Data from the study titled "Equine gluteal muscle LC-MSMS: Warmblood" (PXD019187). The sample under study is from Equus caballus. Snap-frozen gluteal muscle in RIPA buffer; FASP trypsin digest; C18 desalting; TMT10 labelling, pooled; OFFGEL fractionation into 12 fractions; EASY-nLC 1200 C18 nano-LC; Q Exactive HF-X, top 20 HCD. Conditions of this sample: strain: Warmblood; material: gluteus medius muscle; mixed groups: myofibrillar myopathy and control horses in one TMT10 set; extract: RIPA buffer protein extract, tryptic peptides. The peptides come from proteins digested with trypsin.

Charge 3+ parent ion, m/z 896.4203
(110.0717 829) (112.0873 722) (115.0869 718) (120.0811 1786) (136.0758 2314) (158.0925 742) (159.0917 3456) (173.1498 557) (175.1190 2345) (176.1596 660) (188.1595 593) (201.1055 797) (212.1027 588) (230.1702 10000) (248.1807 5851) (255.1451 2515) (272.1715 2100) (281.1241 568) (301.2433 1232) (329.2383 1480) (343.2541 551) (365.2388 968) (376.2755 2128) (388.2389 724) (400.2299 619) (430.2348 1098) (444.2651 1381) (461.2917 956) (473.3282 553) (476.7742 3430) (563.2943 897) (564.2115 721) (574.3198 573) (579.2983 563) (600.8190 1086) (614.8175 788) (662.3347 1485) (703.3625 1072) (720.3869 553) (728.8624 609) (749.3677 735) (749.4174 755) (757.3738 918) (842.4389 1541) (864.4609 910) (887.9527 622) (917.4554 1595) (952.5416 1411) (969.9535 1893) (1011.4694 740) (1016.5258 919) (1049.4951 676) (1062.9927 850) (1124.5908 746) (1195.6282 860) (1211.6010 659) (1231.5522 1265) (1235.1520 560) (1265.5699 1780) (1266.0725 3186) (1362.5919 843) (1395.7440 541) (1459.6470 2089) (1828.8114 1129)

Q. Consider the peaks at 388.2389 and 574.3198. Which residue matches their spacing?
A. Taking the difference yields 186.0809, in agreement with tryptophan (W), residue mass 186.0793.

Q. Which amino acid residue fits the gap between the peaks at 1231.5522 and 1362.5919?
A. The match is methionine (M): gap 131.0397, residue mass 131.0405.

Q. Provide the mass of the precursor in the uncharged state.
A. 2686.239 Da, i.e. (m/z − 1.00728) × 3.

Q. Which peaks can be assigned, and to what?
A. 175.1190 -> y1; 272.1715 -> y2; 400.2299 -> y3; 563.2943 -> y4; 749.3677 -> y5; 1011.4694 -> y7; 1231.5522 -> y9; 1362.5919 -> y10; 1459.6470 -> y11; 1828.8114 -> y16; 388.2389 -> b2; 574.3198 -> b3; 703.3625 -> b4; 430.2348 -> b5^2; 579.2983 -> b9^2; 614.8175 -> b10^2; 728.8624 -> b12^2; 757.3738 -> b13^2; 969.9535 -> b16^2; 1062.9927 -> b17^2; 158.0925 -> y1-NH3; 255.1451 -> y2-NH3; 842.4389 -> b5-NH3; 1211.6010 -> b10-NH3; 212.1027 -> int. PGG; 564.2115 -> int. PMGYD; 112.0873 -> imm R-NH3; 120.0811 -> imm F; 136.0758 -> imm Y; 159.0917 -> imm W; 230.1702 -> cleaved tag

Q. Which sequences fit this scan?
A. (tmt)-GTWERPGGSAPMGYDFWYQPR [99%]

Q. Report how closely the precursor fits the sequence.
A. Taking 896.4269 as the calculated m/z, the error equals -7.4 ppm.

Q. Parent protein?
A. Methanethiol oxidase (SELENBP1, F7CI32), residues 290 to 310.